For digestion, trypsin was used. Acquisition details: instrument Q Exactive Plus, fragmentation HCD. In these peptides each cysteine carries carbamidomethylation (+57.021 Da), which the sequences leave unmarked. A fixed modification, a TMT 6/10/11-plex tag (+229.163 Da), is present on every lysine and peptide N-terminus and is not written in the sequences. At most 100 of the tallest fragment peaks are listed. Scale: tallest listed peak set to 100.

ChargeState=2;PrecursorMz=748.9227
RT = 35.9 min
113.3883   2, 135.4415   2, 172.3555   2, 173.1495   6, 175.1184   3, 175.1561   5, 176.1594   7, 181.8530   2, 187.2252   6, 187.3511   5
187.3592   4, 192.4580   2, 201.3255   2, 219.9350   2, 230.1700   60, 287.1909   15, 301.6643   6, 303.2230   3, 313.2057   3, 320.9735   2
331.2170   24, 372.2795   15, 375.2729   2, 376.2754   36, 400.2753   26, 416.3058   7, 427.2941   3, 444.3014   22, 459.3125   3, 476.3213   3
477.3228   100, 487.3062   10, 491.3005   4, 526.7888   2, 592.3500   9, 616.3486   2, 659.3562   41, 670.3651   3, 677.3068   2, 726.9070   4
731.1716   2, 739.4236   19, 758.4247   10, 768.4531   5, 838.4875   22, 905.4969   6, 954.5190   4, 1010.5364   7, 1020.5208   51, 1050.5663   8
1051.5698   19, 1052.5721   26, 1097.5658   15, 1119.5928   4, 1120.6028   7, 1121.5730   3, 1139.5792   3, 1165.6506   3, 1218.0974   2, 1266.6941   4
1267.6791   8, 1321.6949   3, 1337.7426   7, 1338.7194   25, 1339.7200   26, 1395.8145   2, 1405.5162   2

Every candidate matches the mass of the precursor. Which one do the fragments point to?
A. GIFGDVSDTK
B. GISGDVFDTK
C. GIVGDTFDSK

B - GISGDVFDTK. Matched b and y ions: 9 for A, 15 for B and 5 for C.

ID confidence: 99%
Peaks accounted for: 230.1700 -> tag ion, 287.1909 -> b_1+, 372.2795 -> a_2+, 376.2754 -> y_1+, 400.2753 -> b_2+, 459.3125 -> a_3+, 477.3228 -> y_2+, 487.3062 -> b_3+, 592.3500 -> y_3+, 659.3562 -> b_5+, 739.4236 -> y_4+, 758.4247 -> b_6+, 838.4875 -> y_5+, 905.4969 -> b_7+, 1010.5364 -> y_7+, 1020.5208 -> b_8+, 1097.5658 -> y_8+, 1121.5730 -> b_9+